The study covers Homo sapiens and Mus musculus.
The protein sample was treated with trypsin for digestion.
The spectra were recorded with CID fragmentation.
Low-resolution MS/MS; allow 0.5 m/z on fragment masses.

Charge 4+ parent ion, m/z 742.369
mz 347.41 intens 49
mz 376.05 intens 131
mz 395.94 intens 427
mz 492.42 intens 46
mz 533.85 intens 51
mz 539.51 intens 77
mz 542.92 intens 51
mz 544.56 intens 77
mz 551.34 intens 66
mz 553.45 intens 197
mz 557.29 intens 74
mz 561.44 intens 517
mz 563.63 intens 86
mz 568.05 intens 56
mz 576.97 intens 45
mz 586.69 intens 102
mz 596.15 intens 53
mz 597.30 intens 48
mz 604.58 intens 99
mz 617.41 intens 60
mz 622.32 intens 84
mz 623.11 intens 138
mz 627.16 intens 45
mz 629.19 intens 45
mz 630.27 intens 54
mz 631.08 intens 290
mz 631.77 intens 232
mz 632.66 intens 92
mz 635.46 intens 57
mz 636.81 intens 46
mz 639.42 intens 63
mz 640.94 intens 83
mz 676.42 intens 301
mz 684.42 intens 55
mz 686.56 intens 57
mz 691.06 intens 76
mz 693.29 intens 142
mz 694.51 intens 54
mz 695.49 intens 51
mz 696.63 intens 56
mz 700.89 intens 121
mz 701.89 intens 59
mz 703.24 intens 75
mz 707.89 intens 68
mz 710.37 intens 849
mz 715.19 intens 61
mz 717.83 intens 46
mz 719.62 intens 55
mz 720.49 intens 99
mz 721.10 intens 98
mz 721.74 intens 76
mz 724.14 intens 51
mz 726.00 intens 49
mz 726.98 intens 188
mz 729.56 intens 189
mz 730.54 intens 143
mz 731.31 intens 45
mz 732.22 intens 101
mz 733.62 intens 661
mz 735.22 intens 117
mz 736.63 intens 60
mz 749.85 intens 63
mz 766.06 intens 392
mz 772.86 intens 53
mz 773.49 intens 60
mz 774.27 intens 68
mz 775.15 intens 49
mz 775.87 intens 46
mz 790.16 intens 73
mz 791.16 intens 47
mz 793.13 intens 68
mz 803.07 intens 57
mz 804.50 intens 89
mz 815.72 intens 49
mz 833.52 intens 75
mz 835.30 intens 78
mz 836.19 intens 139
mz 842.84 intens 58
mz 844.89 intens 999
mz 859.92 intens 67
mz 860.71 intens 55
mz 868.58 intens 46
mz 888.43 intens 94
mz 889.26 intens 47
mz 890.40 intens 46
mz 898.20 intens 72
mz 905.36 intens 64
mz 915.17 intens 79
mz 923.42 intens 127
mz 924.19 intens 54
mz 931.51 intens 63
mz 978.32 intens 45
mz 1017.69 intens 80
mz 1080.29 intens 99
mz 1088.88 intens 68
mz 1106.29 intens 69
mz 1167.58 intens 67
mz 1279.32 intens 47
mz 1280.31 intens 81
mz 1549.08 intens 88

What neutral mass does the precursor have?
The neutral mass is 2965.447 Da, from (m/z − 1.00728) × 4.

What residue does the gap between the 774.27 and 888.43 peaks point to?
The residue matching the gap of 114.16 is asparagine (N), residue mass 114.04.

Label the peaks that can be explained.
844.89: y(14) 2+, 710.37: y(11) 2+, 561.44: y(8) 2+, 395.94: y(5) 2+, 766.06: b(12)-H2O 2+, 676.42: y(4)-NH3, 553.45: b(7) 2+, 693.29: y(4), 376.05: y(1), 923.42: b(15) 2+, 700.89: y(11)-H2O 2+, 1080.29: b(18)-H2O 2+, 888.43: b(5), 774.27: b(4), 931.51: y(16) 2+, 773.49: y(5)-NH3, 889.26: b(5) 13C

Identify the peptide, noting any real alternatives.
[+229.1629]-YAYFNGC[+57.0215]SSPTAPLSPM[+15.9949]SPPGYK[+229.1629]
Match confidence: 99%